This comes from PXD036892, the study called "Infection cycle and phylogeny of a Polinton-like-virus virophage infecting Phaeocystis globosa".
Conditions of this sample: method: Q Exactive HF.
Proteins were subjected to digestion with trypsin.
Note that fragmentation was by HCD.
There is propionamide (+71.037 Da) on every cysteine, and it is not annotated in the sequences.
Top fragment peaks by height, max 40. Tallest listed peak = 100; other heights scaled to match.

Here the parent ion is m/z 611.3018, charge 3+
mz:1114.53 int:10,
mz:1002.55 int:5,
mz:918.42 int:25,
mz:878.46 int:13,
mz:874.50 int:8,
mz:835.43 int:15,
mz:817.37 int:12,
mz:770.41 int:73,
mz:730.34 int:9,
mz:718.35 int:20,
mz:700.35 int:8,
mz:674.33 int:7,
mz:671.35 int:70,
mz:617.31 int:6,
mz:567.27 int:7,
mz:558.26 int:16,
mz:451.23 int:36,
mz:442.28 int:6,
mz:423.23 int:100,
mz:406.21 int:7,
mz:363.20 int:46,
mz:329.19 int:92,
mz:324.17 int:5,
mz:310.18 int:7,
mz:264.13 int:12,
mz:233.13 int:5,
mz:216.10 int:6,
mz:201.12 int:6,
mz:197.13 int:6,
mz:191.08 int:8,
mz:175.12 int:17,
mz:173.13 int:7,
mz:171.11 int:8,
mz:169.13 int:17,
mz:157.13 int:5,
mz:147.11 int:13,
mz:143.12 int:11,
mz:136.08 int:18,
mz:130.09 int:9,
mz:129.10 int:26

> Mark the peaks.
147.11 y1+, 310.18 y2+, 567.27 y4+, 730.34 y5+, 817.37 y6+, 918.42 y7+, 1114.53 y9+, 617.31 b5+, 718.35 b6+, 129.10 y1-H2O+, 130.09 y1-NH3+, 700.35 b6-H2O+, 136.08 immonium Y

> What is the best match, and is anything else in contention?
IREM[Oxidation]ATPVTSYEQYK (confidence 0.99)

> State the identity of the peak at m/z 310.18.
That's y2+ at m/z 310.18, in other words the last 2 residues (YK), charge 1+.